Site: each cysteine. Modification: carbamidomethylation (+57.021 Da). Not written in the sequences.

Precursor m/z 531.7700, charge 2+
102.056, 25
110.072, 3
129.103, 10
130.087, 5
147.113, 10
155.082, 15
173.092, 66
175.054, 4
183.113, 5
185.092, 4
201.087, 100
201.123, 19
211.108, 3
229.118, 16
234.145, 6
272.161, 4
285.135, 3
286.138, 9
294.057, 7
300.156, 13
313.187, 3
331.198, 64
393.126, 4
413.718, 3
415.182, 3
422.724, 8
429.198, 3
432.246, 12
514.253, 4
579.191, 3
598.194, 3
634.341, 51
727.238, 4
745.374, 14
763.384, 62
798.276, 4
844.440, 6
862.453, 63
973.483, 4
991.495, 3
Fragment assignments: 102.056 (immonium E) | 129.103 (y1-H2O) | 130.087 (y1-NH3) | 147.113 (y1) | 173.092 (a2) | 185.092 (PS internal) | 201.087 (b2) | 201.123 (VE-CO internal) | 211.108 (VE-H2O internal) | 229.118 (VE internal) | 234.145 (y2) | 272.161 (a3) | 286.138 (GVE internal) | 300.156 (b3) | 313.187 (y3-H2O) | 331.198 (y3) | 422.724 (y8-H2O++) | 429.198 (b4) | 432.246 (y4) | 634.341 (y6) | 745.374 (y7-H2O) | 763.384 (y7) | 844.440 (y8-H2O) | 862.453 (y8)
Candidate: [Acetyl]-TGVETTTPSK
Confidence: almost certain
Modified residues: acetylation on the N-terminus
Formula: C44H75N11O19
Calculated monoisotopic mass: 1061.5241 Da
Precursor mass error: +1.3 ppm
Share of listed intensity explained: 89%
Bonds covered: 7 of 9
Source protein: Immunoglobulin lambda constant 6 (IGLC6, P0CF74)
Protein positions: 51-60
Residues whose order the peaks leave open: T1-G2

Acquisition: Organism(s): Homo sapiens. Recorded for this sample: material: blood plasma; clinical group: obesity; extract: undepleted plasma digest. MS2 fragmentation method: HCD.